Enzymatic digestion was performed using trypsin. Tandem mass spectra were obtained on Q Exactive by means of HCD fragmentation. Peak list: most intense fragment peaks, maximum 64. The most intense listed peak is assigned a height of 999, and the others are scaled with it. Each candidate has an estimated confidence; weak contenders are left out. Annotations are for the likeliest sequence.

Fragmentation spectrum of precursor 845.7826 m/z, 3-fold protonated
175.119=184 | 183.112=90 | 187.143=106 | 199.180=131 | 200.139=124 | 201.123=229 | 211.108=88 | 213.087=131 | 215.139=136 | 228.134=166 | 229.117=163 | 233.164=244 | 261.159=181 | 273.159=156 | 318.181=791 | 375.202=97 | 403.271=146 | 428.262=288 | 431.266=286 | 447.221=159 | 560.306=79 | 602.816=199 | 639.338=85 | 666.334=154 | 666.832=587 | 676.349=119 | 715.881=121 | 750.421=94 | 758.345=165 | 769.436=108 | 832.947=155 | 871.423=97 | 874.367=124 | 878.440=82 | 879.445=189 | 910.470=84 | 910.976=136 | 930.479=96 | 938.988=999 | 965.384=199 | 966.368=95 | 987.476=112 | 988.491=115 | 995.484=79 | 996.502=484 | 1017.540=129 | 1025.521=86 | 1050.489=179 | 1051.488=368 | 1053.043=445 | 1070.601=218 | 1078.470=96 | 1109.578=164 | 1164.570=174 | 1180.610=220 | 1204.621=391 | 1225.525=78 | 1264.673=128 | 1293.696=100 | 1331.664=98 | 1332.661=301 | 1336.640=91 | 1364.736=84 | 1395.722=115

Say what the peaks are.
y1 175.119; y4 428.262; y7 769.436; y10 1070.601; y11 1264.673; y12 1395.722; y15²⁺ 832.947; y17²⁺ 938.988; y18²⁺ 996.502; y19²⁺ 1053.043; y20²⁺ 1109.578; b3 318.181; b4 431.266; y17-NH3²⁺ 930.479; b9-H2O 910.470; a4 403.271

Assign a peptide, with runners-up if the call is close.
GLFIIDPDGVIMH[+57.0215]STINNLPVGR [0.90]

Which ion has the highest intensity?
It is y17²⁺ at m/z 938.988: the last 17 residues (PDGVIMHSTINNLPVGR), charge 2+.

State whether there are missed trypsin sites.
None.

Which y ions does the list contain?
y1, y4, y7, y10, y11, y12, y15, y17, y18, y19 and y20.